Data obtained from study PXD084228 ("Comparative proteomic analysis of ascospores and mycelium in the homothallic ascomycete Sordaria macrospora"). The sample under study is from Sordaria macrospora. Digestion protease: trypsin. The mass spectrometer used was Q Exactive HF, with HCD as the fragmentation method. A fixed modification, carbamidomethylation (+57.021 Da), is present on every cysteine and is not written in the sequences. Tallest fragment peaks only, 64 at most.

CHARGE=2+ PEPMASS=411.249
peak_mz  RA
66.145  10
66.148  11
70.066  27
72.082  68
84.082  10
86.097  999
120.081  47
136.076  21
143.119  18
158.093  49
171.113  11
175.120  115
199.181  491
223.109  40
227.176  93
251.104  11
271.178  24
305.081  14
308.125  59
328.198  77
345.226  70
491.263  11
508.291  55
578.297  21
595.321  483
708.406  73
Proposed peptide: LLSYGLR
How sure: 99%
Theoretical neutral mass: 820.4807 Da
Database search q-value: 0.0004
Protein: 20beta-hydroxysteroid dehydrogenase (SMACR_07804, A0A8S8ZKZ8)
Residues: 31-37
Protein's organism: Sordaria macrospora
Precursor neutral mass: 820.483 Da
Stretches of unproven order: G5-L6
Fragment ions:
86.097: immonium L/I
136.076: immonium Y
143.119: int(GL-CO)
158.093: y1-NH3
171.113: int(GL)
175.120: y1
199.181: a2
223.109: int(SY-CO)
227.176: b2
251.104: int(SY)
271.178: y2-NH3
308.125: int(SYG)
328.198: y3-NH3
345.226: y3
491.263: y4-NH3
508.291: y4
578.297: y5-NH3
595.321: y5
708.406: y6